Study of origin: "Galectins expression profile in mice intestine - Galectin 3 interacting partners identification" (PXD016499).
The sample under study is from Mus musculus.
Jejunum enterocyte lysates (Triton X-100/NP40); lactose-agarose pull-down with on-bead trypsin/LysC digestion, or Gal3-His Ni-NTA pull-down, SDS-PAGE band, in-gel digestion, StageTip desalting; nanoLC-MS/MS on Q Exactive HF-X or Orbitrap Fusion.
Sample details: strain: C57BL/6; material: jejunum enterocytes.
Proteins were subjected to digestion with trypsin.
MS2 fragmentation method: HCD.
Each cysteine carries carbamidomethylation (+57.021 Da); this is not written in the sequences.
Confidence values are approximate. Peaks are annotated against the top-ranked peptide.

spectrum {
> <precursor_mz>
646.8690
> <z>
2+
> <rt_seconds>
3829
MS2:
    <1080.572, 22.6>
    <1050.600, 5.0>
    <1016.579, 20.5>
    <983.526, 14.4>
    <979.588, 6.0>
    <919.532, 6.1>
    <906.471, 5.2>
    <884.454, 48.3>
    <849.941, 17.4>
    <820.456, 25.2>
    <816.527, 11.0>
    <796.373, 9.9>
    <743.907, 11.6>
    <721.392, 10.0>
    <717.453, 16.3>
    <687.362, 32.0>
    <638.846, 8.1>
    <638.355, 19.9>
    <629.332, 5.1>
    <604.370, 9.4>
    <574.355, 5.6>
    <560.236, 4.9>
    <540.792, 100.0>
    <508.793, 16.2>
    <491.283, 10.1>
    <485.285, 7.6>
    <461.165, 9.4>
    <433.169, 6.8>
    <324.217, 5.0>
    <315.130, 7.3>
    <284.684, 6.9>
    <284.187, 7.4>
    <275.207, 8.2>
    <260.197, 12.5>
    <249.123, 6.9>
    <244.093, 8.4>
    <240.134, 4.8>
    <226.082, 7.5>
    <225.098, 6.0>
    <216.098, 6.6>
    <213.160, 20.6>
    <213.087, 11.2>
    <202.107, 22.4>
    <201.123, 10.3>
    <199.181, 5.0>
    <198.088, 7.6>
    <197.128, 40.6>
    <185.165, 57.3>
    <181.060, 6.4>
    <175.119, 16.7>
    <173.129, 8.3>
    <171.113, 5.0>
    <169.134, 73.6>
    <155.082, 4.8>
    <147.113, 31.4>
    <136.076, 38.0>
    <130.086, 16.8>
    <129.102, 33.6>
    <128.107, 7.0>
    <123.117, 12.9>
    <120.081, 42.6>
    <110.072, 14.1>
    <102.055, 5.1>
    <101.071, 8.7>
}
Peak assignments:
147.113,y1
260.197,y2
574.355,y5
721.392,y6
884.454,y7
983.526,y8
1080.572,y9
540.792,y9²⁺
213.160,b2
129.102,y1-H2O
130.086,y1-NH3
820.456,y7-CH4SO
1016.579,y9-CH4SO
508.793,y9-CH4SO²⁺
185.165,a2
638.355,prec-NH3²⁺
136.076,imm. Y
Candidate: VLPVYM(+15.99)NSLLK
Confidence: 99%
Modifications: oxidation on M6; Monoisotopic mass: 1291.7210 Da; Precursor error: +1.9 ppm; Source protein: SEC24 homolog D, COPII coat complex component (Sec24d, Q6NXL1); Protein positions: 841-851; Organism: Mus musculus; Precursor neutral mass: 1291.723 Da